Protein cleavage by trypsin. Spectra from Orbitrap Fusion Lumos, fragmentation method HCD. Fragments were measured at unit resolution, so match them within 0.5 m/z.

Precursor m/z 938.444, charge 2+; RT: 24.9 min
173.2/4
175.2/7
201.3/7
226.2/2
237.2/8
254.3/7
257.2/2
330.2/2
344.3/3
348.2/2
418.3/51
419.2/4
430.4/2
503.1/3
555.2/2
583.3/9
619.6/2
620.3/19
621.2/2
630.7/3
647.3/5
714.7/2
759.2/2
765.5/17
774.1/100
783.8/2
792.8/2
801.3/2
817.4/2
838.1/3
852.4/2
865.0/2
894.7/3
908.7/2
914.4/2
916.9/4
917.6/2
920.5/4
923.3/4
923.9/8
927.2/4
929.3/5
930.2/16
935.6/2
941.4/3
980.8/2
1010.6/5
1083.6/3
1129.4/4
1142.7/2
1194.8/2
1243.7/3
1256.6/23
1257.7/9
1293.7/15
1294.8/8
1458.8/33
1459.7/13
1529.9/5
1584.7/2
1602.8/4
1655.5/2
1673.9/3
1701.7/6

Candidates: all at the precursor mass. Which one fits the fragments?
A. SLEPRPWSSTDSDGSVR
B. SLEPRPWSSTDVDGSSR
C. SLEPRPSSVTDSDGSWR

Best fit: A
Matched b and y ions: 17 for A, 15 for B and 15 for C.

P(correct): 99%
Identified fragments:
774.1  y14²⁺
418.3  y4
1458.8  b13
1256.6  b11
620.3  y6
1293.7  y12
1459.7  b13 isotope
583.3  b5
1257.7  b11 isotope
1294.8  y12 isotope
201.3  b2
175.2  y1
1701.7  b16
647.3  y12²⁺
1010.6  y10
923.3  y9
1602.8  b15
173.2  a2
419.2  y4 isotope
344.3  y3-NH3
555.2  a5
257.2  y2-NH3
935.6  b8-H2O
621.2  y6 isotope
330.2  b3
1584.7  b15-H2O